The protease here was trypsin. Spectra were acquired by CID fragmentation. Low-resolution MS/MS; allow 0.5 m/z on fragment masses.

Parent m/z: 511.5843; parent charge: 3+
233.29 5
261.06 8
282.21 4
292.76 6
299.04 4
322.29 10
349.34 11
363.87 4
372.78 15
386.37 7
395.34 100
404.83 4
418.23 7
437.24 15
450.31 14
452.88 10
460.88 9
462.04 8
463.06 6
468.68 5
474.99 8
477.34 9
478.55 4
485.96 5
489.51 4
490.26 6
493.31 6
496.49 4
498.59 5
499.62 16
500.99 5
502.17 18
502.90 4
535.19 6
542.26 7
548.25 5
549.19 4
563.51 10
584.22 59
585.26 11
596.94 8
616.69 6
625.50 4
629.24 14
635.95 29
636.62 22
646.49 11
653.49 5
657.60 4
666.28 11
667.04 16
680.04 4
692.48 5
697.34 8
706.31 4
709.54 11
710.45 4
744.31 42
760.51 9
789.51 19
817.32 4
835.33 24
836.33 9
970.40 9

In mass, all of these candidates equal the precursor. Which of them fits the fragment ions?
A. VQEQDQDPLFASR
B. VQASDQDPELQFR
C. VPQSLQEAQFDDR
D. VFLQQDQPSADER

Pick B, VQASDQDPELQFR.

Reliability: almost certain, 99%
Assignments: 395.34 -> y6++; 744.31 -> b7; 789.51 -> y6; 372.78 -> b7++; 450.31 -> y3; 629.24 -> b6; 452.88 -> y7++; 322.29 -> y2; 563.51 -> y4; 970.40 -> b9; 692.48 -> y5; 653.49 -> y11++; 485.96 -> b9++; 680.04 -> b12++